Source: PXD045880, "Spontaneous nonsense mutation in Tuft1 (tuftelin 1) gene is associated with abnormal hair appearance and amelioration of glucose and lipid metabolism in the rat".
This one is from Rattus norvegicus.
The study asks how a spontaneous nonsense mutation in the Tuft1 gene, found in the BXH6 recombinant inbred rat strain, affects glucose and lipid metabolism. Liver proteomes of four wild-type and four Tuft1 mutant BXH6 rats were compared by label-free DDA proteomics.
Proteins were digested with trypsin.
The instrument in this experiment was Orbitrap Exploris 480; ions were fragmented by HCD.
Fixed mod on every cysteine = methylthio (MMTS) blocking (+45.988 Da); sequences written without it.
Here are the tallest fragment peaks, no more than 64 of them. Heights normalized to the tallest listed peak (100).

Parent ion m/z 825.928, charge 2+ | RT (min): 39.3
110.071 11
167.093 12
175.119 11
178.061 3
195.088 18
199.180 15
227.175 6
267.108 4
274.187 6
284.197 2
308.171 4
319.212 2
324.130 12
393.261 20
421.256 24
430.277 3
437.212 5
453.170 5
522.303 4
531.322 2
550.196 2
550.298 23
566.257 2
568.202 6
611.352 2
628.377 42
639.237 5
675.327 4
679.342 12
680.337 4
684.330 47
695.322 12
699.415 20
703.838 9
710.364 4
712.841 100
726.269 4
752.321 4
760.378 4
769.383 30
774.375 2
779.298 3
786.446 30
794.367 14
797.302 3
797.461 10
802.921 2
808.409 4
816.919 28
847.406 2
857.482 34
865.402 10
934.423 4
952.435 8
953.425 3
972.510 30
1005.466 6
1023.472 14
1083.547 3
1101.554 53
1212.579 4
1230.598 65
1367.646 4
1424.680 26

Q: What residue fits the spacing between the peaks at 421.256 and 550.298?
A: The match is glutamate (E): gap 129.042, residue mass 129.043.

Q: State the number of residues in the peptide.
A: It contains 16 residues.

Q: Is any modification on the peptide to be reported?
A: No, there is none to report.

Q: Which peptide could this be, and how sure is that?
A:
1) IIGHEEDASAPTGVVR, probability 0.99

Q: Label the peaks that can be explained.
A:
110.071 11 imm H
167.093 12 int. GH-CO
175.119 11 y1+
178.061 3 none
195.088 18 int. GH
199.180 15 a2+
227.175 6 b2+
267.108 4 int. HE
274.187 6 y2+
284.197 2 b3+
308.171 4 int. IGH
319.212 2 none
324.130 12 int. GHE
393.261 20 a4+
421.256 24 b4+
430.277 3 y4+
437.212 5 int. IGHE
453.170 5 int. GHEE
522.303 4 a5+
531.322 2 y5+
550.196 2 none
550.298 23 b5+
566.257 2 none
568.202 6 none
611.352 2 y6-NH3+
628.377 42 y6+
639.237 5 none
675.327 4 y13-H2O++
679.342 12 b6+
680.337 4 b14-H2O++
684.330 47 y13++
695.322 12 none
699.415 20 y7+
703.838 9 y14-H2O++
710.364 4 none
712.841 100 y14++
726.269 4 none
752.321 4 none
760.378 4 y15-H2O++
769.383 30 y15++
774.375 2 none
779.298 3 none
786.446 30 y8+
794.367 14 b7+
797.302 3 none
797.461 10 none
802.921 2 none
808.409 4 none
816.919 28 parent-H2O++
847.406 2 none
857.482 34 y9+
865.402 10 b8+
934.423 4 b9-H2O+
952.435 8 b9+
953.425 3 none
972.510 30 y10+
1005.466 6 b10-H2O+
1023.472 14 b10+
1083.547 3 y11-H2O+
1101.554 53 y11+
1212.579 4 y12-H2O+
1230.598 65 y12+
1367.646 4 y13+
1424.680 26 y14+

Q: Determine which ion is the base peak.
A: The signal at m/z 712.841 corresponds to y14++, namely the last 14 residues (GHEEDASAPTGVVR), charge 2+.

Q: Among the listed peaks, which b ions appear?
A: b2, b3, b4, b5, b6, b7, b8, b9 and b10.